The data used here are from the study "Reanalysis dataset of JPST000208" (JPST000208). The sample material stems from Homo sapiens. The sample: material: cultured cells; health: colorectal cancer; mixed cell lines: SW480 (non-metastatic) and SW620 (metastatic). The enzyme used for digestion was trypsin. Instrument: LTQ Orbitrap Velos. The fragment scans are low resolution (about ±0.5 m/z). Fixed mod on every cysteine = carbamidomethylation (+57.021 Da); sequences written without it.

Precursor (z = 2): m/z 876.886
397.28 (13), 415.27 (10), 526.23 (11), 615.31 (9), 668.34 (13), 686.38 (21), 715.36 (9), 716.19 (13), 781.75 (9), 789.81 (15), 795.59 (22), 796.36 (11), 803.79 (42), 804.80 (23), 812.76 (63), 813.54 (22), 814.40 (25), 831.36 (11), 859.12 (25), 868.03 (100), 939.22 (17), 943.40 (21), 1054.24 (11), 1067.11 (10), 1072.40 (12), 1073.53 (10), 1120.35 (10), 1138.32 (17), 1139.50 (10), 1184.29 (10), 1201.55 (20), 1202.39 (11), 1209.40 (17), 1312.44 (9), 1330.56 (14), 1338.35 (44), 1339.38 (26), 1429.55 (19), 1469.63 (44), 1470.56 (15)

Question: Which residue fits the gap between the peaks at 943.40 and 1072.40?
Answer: The gap comes to 129.00. The residue that fits is glutamate (E), residue mass 129.04.

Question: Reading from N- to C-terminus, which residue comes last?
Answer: Lysine, K.

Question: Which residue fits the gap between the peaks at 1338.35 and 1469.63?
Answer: Spacing 131.28 -> methionine (M), residue mass 131.04.

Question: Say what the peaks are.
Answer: y3 +MHK (415.27); y5 +AE (615.31); y6 +A (686.38); y7 +K (814.40); y8 +E (943.40); y9 +E (1072.40); y10 +E (1201.55); y11 +E (1330.56); y12 +V (1429.55); y12(2+) (715.36); y13(2+) +C (795.59); b7 (939.22); b8 +K (1067.11); b9 +A (1138.32); b10 +A (1209.40); b11 +E (1338.35); b12 +M (1469.63); b13(2+) +H (803.79); y4-18 (526.23); y11-18 (1312.44); b9-18 (1120.35); precursor-18(2+) (868.03); y9 isotope (1073.53); b9 isotope (1139.50); y10 isotope (1202.39); b11 isotope (1339.38); b12 isotope (1470.56)

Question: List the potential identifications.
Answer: YCVEEEEKAAEMHK
Reliability: 99%

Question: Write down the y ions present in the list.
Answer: y3, y5, y6, y7, y8, y9, y10, y11, y12 and y13.

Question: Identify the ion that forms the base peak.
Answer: The ion observed at m/z 868.03 is precursor-18(2+). It represents the whole peptide after loss of water.

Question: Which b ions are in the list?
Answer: b7, b8, b9, b10, b11, b12 and b13.